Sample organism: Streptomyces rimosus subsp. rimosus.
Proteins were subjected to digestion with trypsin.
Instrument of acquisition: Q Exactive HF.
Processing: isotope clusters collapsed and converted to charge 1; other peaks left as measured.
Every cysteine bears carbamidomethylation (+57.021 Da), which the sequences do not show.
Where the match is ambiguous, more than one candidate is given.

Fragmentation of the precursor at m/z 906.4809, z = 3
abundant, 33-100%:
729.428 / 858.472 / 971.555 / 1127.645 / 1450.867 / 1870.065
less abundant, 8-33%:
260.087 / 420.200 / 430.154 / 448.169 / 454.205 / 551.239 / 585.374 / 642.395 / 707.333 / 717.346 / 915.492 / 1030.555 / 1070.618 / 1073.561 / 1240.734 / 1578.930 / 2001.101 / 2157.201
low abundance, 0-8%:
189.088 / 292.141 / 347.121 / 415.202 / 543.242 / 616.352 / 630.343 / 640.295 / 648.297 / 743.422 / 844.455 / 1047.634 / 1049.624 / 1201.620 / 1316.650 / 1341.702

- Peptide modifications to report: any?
  No, none to report.

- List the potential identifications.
  TSSGDIGVMPGHQPLLGVLESGPVTIR
Confidence: secure, 99%

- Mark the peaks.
  189.088 is b2+; 260.087 is int(SGD); 292.141 is int(PGH); 347.121 is int(SSGD); 420.200 is int(PGHQ); 430.154 is b5-H2O+; 448.169 is b5+; 543.242 is b6-H2O+; 585.374 is y5+; 630.343 is int(PGHQPL); 642.395 is y6+; 717.346 is b8+; 729.428 is y7+; 858.472 is y8+; 971.555 is y9+; 1070.618 is y10+; 1127.645 is y11+; 1240.734 is y12+; 1450.867 is y14+; 1578.930 is y15+; 1870.065 is y18+; 2001.101 is y19+; 2157.201 is y21+

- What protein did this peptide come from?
  ATP synthase epsilon chain (atpC, A0ABY3Z3C8), residues 27 to 53.

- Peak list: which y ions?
  y5, y6, y7, y8, y9, y10, y11, y12, y14, y15, y18, y19 and y21.